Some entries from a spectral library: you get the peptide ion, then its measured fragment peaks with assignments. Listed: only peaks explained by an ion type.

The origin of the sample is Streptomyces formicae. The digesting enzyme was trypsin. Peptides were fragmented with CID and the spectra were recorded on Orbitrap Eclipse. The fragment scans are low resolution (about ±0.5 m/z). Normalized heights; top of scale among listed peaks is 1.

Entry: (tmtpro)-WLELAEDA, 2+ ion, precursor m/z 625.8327
1. m/z 1046.55 intensidad 0.80 [b6]
2. m/z 918.52 intensidad 0.10 [b5 iso1]
3. m/z 917.54 intensidad 1.00 [b5]
4. m/z 847.47 intensidad 0.10 [b4 iso1]
5. m/z 846.52 intensidad 0.96 [b4]
6. m/z 734.32 intensidad 0.06 [b3 iso1]
7. m/z 733.39 intensidad 0.63 [b3]
8. m/z 647.30 intensidad 0.08 [y6]
9. m/z 616.90 intensidad 0.21 [precursor-H2O^2+]
10. m/z 604.22 intensidad 0.12 [b2]
11. m/z 518.20 intensidad 0.23 [y5]
12. m/z 491.31 intensidad 0.11 [b1]
13. m/z 405.11 intensidad 0.17 [y4]
14. m/z 387.13 intensidad 0.06 [y4-H2O]
15. m/z 334.08 intensidad 0.21 [y3]
16. m/z 316.06 intensidad 0.40 [y3-H2O]
17. m/z 205.04 intensidad 0.17 [y2]
ID confidence: 99%

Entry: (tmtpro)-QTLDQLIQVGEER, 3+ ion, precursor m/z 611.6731
1. m/z 1117.71 intensidad 0.03 [b7 iso1]
2. m/z 1116.72 intensidad 0.08 [b7]
3. m/z 1004.62 intensidad 0.05 [b6 iso1]
4. m/z 1003.60 intensidad 0.13 [b6]
5. m/z 943.57 intensidad 0.04 [y8]
6. m/z 890.53 intensidad 0.14 [b5]
7. m/z 831.48 intensidad 0.09 [y7 iso1]
8. m/z 830.45 intensidad 0.33 [y7]
9. m/z 765.47 intensidad 0.03 [b11^2+]
10. m/z 762.50 intensidad 0.04 [b4]
11. m/z 718.37 intensidad 0.11 [y6 iso1]
12. m/z 717.41 intensidad 0.40 [y6]
13. m/z 700.92 intensidad 0.23 [y12^2+ or b10^2+]
14. m/z 699.37 intensidad 0.02 [y6-H2O]
15. m/z 672.37 intensidad 0.60 [b9^2+]
16. m/z 647.46 intensidad 0.09 [b3]
17. m/z 622.89 intensidad 0.13 [b8^2+]
18. m/z 593.74 intensidad 0.02 [y10^2+]
19. m/z 590.32 intensidad 0.05 [y5 iso1]
20. m/z 589.29 intensidad 0.30 [y5]
21. m/z 558.86 intensidad 0.73 [b7^2+]
22. m/z 549.81 intensidad 0.02 [b7-H2O^2+]
23. m/z 536.26 intensidad 0.03 [y9^2+]
24. m/z 534.33 intensidad 0.03 [b2]
25. m/z 502.44 intensidad 1.00 [b6^2+]
26. m/z 493.29 intensidad 0.03 [b6-H2O^2+]
27. m/z 491.23 intensidad 0.10 [y4 iso1]
28. m/z 490.24 intensidad 0.57 [y4]
29. m/z 445.77 intensidad 0.14 [b5^2+]
30. m/z 433.22 intensidad 0.23 [y3]
31. m/z 415.74 intensidad 0.08 [y7^2+]
32. m/z 359.19 intensidad 0.04 [y6^2+]
33. m/z 304.17 intensidad 0.05 [y2]
ID confidence: 99%

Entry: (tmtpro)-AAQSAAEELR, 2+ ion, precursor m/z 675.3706
1. m/z 1176.65 intensidad 0.06 [b9 iso1]
2. m/z 1175.58 intensidad 0.40 [b9]
3. m/z 1063.38 intensidad 0.12 [b8 iso1]
4. m/z 1062.52 intensidad 1.00 [b8]
5. m/z 1045.51 intensidad 0.14 [b8-NH3]
6. m/z 975.35 intensidad 0.06 [y9 iso1]
7. m/z 974.48 intensidad 0.43 [y9]
8. m/z 933.54 intensidad 0.40 [b7]
9. m/z 903.43 intensidad 0.13 [y8]
10. m/z 804.45 intensidad 0.25 [b6]
11. m/z 787.43 intensidad 0.11 [b6-NH3]
12. m/z 775.40 intensidad 0.08 [y7]
13. m/z 733.40 intensidad 0.22 [b5]
14. m/z 666.39 intensidad 0.53 [precursor-H2O^2+]
15. m/z 645.31 intensidad 0.09 [b4-NH3]
16. m/z 575.29 intensidad 0.21 [b3]
17. m/z 447.29 intensidad 0.15 [b2]
18. m/z 417.26 intensidad 0.32 [y3]
19. m/z 376.29 intensidad 0.30 [b1]
20. m/z 288.17 intensidad 0.42 [y2]
21. m/z 271.07 intensidad 0.06 [y2-NH3]
ID confidence: 99%